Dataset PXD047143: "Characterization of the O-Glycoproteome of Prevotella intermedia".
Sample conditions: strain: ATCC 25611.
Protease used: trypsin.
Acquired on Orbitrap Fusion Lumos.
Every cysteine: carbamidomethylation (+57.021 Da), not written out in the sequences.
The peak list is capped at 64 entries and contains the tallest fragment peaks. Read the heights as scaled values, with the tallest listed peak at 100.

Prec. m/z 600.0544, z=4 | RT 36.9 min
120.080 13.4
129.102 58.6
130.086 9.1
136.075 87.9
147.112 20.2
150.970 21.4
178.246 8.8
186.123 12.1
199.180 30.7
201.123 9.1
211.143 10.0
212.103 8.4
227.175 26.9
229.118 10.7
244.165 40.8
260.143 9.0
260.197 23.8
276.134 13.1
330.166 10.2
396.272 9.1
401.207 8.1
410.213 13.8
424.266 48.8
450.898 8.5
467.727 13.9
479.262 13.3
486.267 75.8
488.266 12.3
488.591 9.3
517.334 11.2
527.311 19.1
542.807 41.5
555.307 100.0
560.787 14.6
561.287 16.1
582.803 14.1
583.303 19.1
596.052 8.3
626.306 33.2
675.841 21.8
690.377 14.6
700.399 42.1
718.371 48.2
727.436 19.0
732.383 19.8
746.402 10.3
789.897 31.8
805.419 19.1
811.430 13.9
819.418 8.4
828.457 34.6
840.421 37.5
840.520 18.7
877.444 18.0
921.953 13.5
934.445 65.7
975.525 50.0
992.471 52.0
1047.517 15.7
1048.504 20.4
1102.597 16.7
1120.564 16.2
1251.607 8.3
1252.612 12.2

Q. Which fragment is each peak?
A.
mz,ion
147.112,y1+ +K
260.197,y2+ +I
517.334,y4+ +KE
746.402,y6+ +ND
877.444,y7+ +M
992.471,y8+ +D
1120.564,y9+ +K
560.787,y9++
1251.607,y10+ +M
626.306,y10++
675.841,y11++ +V
450.898,y11+++
732.383,y12++ +L
488.591,y12+++
789.897,y13++ +D
840.421,y14++ +T
921.953,y15++ +Y
424.266,b4+
555.307,b5+ +M
718.371,b6+ +Y
819.418,b7+ +T
410.213,b7++
934.445,b8+ +D
467.727,b8++
129.102,y1-H2O+
130.086,y1-NH3+
401.207,b7-H2O++
396.272,a4+
527.311,a5+
690.377,a6+
201.123,int(DL-CO)
229.118,int(DL)
260.143,int(MK)
330.166,int(TDL)
136.075,Imm-Y
561.287,y9++ M+1
1252.612,y10+ M+1

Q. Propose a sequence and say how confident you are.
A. RPGLMYTDLVMKDMNDKEIK
Chance of being right: 99%

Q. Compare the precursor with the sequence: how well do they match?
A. Since the calculated m/z is 600.0548, the error works out to -0.7 ppm.

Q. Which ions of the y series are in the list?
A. y1, y2, y4, y6, y7, y8, y9, y10, y11, y12, y13, y14 and y15.